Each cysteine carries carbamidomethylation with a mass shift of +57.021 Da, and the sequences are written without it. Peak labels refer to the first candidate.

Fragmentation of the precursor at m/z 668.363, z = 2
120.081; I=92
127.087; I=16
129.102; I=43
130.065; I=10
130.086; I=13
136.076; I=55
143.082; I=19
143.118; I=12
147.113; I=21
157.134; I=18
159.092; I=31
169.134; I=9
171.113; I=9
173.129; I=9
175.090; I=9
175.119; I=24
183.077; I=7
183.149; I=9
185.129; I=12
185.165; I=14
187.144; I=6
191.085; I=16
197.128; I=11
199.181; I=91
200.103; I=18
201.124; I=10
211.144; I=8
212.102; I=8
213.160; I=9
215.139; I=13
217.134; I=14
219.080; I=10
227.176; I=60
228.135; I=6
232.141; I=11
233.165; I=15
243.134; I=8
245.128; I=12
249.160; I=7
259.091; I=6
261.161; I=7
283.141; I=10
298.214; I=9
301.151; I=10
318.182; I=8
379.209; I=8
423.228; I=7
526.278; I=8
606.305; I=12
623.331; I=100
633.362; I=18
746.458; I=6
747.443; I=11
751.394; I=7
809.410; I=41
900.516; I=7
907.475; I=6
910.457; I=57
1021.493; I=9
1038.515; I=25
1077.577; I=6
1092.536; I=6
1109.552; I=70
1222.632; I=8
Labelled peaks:
- 175.119: y_1 +R
- 232.141: y_2 +G
- 379.209: y_3 +F
- 526.278: y_4 +F
- 623.331: y_5 +P
- 809.410: y_6 +W
- 910.457: y_7 +T
- 1038.515: y_8 +Q
- 1109.552: y_9 +A
- 1222.632: y_10 +L
- 227.176: b_2 +IL
- 298.214: b_3 +A
- 606.305: y_5-NH3
- 1021.493: y_8-NH3
- 1092.536: y_9-NH3
- 199.181: a_2
- 157.134: internal LA-CO
- 185.129: internal LA
- 200.103: internal AQ
- 217.134: internal PF-CO
- 245.128: internal PF
- 283.141: internal AQT-H2O
- 301.151: internal AQT
- 120.081: imm. F
- 159.092: imm. W
Proposed peptides:
* ILAQTWPFFGR (confidence 0.99)
PTMs: none
Matched intensity: 62%
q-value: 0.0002
Protein match: Extended synaptotagmin-1 (ESYT1, A0A8V1A0A0)
Location: 378-388
Organism: Gallus gallus
Observed mass: 1334.711 Da
Residues whose order the peaks leave open: none

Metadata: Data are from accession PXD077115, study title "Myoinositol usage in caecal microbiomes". Species sampled: Gallus gallus. The study asks how gut bacteria of laying hens use myo-inositol, using anaerobic enrichment cultures from ileal and caecal digesta of three hens grown in minimal medium without myo-inositol, with unlabelled myo-inositol or with 13C-labelled myo-inositol. Cultures were sampled over a 36 h time course for metaproteomics with protein stable-isotope probing and 13C-NMR metabolomics. The sample: material: enrichment culture cell pellet from caecal digesta; treatment: 13C-labelled myo-inositol, 1 mM; dose: 1 mM; time: 8 hour incubation; medium: anaerobic minimal medium, 39 °C. The peptides result from digestion with trypsin. Recorded with HCD fragmentation (instrument: Q Exactive HF).